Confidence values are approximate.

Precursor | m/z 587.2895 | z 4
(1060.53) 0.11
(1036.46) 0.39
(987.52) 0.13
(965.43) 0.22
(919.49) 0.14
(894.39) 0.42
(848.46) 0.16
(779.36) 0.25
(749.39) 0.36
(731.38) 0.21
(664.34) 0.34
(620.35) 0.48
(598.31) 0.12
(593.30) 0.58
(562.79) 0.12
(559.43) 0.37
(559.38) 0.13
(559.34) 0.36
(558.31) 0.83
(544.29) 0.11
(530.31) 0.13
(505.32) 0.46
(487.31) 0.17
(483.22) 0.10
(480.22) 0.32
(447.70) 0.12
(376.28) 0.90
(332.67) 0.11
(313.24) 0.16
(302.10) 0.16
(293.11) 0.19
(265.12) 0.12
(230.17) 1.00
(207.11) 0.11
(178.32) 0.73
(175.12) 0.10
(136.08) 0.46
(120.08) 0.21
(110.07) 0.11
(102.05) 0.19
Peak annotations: y1+ at 376.28, y2+ at 505.32, y3+ at 620.35, y4+ at 749.39, y5+ at 848.46, y6+ at 919.49, b2+ at 480.22, b3+ at 593.30, b4+ at 664.34, b5+ at 779.36, b6+ at 894.39, b7+ at 965.43, b8+ at 1036.46, y2-H2O+ at 487.31, y4-H2O+ at 731.38, int(YE-CO) at 265.12, int(YE) at 293.11, int(ADD) at 302.10, immonium E at 102.05, immonium Y at 136.08, cleaved tag at 230.17
Candidates, best first: {"(tmt)-C(mmts)TLADDAAYEVAVQ(deam)DEK(tmt)": 0.99}
Molecular formula: C94[13C]8H162N20[15N]2O36S2 | Precursor mass error: +5.0 ppm | Intensity explained: 64% | Protein: Myosin-binding protein C, fast-type (Mybpc2, Q5XKE0) | Residues: 313-329 | Organism: Mus musculus | Measured neutral mass: 2345.129 Da

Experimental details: Sample from Mus musculus. Sample details: strain: C57BL/6J; material: quadriceps muscle; extract: TiO2 phosphopeptide enrichment (acetyl-lysine flow-through); sex: male; mixed groups: young, aged, aged + Corylin, pooled reference. Digestion enzyme: trypsin. The measurements were made on Orbitrap Fusion Lumos.